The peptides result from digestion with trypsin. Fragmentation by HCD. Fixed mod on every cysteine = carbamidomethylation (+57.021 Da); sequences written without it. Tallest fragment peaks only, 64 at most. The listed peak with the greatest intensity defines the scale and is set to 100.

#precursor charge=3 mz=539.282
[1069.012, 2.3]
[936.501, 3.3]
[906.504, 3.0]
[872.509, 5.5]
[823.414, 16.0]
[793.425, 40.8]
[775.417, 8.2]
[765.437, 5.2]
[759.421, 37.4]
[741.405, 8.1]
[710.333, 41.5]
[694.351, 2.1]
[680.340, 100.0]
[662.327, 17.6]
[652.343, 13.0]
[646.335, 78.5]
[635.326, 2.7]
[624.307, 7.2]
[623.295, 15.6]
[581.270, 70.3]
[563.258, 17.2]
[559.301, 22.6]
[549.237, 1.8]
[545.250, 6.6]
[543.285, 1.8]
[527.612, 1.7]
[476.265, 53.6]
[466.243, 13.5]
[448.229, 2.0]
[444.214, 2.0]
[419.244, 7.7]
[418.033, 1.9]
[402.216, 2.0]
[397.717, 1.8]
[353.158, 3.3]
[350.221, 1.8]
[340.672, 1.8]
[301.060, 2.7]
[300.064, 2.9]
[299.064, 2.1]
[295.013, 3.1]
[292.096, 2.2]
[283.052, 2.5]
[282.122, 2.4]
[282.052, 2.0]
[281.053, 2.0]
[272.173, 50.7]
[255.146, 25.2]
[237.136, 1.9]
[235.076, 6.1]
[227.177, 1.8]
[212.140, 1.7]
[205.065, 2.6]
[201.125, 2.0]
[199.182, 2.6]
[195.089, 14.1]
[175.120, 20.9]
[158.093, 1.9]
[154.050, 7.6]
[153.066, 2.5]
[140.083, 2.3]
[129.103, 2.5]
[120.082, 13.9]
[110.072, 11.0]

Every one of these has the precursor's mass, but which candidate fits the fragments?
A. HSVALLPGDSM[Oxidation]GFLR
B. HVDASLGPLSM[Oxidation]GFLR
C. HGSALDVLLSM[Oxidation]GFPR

C
b and y ions with a match: 1 for A, 5 for B and 17 for C.

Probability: 99%
Assignments:
ion	m/z
imm. H	110.07
imm. F	120.08
y1-NH3	158.09
y1	175.12
b2	195.09
int LL-CO	199.18
int LS	201.13
int M[Oxidation]G	205.07
int LL	227.18
int SM[Oxidation]	235.08
y2-NH3	255.15
y2	272.17
b3	282.12
int SM[Oxidation]G	292.10
b7²⁺	340.67
b4	353.16
y3-NH3	402.22
y3	419.24
b5-H2O	448.23
b5	466.24
y4	476.27
y5-CH4SO	559.30
b6-H2O	563.26
b6	581.27
y5	623.30
y6-CH4SO	646.34
a7	652.34
b7-H2O	662.33
b7	680.34
y6	710.33
y7-CH4SO	759.42
b8-H2O	775.42
b8	793.43
y7	823.41
y8-CH4SO	872.51
b9	906.50
y8	936.50